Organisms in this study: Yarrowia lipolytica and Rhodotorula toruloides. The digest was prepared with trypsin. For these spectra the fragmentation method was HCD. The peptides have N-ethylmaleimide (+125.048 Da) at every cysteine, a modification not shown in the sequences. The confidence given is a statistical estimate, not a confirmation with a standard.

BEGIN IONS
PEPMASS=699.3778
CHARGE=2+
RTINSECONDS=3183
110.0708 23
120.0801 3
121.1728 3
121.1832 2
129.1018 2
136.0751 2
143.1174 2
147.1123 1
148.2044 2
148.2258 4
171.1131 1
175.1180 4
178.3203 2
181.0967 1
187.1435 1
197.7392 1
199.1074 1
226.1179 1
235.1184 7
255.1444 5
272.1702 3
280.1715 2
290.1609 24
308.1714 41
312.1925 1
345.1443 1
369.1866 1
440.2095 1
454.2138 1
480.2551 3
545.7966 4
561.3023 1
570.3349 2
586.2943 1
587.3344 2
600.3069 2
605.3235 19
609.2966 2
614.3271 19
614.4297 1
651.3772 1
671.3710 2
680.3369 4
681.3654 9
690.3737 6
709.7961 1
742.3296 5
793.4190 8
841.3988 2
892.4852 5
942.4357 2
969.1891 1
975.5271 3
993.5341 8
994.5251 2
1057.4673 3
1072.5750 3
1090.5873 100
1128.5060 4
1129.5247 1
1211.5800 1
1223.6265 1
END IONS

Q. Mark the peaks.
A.
175.1180 → y1 +R
480.2551 → y4 +SFA
609.2966 → y5 +E
680.3369 → y6 +A
793.4190 → y7 +I
892.4852 → y8 +V
993.5341 → y9 +T
1090.5873 → y10 +P
545.7966 → y10²⁺
614.3271 → y11²⁺ +H
171.1131 → b2 +GI
308.1714 → b3 +H
975.5271 → y9-H2O
1072.5750 → y10-H2O
605.3235 → y11-H2O²⁺
290.1609 → b3-H2O
587.3344 → b6-H2O
143.1174 → a2
690.3737 → precursor-H2O²⁺
181.0967 → internal PT-H2O
199.1074 → internal PT
235.1184 → internal HP
110.0708 → imm H
120.0801 → imm F

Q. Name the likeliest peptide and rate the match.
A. GIHPTVIAESFAR - 0.99

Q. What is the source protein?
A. T-complex protein 1 subunit delta (AAT19DRAFT_15258, A0A2T0A6P3, Rhodotorula toruloides), residues 126 to 138; it is shared, with other genes numbering 3.

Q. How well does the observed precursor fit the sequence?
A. The error is -3.8 ppm, given a calculated m/z of 699.3804.